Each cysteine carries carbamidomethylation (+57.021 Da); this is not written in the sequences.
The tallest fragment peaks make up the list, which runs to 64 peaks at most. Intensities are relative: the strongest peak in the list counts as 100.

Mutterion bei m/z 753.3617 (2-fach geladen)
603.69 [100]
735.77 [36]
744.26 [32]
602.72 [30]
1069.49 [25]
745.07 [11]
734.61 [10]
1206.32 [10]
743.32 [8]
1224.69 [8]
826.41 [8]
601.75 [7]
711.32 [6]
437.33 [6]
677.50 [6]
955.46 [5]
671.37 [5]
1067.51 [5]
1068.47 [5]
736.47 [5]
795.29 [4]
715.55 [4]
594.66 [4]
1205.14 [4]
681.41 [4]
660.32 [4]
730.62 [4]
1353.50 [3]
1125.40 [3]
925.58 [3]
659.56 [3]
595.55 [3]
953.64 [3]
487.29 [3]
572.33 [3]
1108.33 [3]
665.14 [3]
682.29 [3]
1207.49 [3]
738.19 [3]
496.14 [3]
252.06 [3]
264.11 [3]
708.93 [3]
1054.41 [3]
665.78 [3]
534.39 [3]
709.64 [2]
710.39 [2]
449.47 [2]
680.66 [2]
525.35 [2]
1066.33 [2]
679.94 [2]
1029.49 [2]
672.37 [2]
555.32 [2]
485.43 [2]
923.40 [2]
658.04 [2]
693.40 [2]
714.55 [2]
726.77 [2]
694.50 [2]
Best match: WLHNEDQMAVEK[+6.0201] [confident]
PTMs: a heavy SILAC label on K12 | Elemental formula: C59[13C]6H98N18O21S | Calculated monoisotopic mass: 1504.7076 Da | Share of listed intensity explained: 50% | Cleavages seen: 10 of 11 | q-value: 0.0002 | Source protein: Transaldolase (Taldo1, Q93092) | Protein's organism: Mus musculus
Peak labels: 711.32 is y(6), 826.41 is y(7), 955.46 is y(8), 1069.49 is y(9), 1206.32 is y(10), 603.69 is y(10)(2+), 437.33 is b(3), 795.29 is b(6), 923.40 is b(7), 1054.41 is b(8), 1125.40 is b(9), 1224.69 is b(10), 1353.50 is b(11), 264.11 is y(2)-H2O, 693.40 is y(6)-H2O, 534.39 is b(4)-NH3, 744.26 is p-H2O(2+)

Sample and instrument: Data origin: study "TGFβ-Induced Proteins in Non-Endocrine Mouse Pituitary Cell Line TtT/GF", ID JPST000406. The sample was sourced from Mus musculus. Experimental condition: strain: TtT/GF; material: cultured cells; silac mix: vehicle (light) and TGFβ (heavy); fraction: fraction 4. The peptides result from digestion with trypsin. The data come from LTQ Orbitrap. Low-resolution MS/MS; allow 0.5 m/z on fragment masses.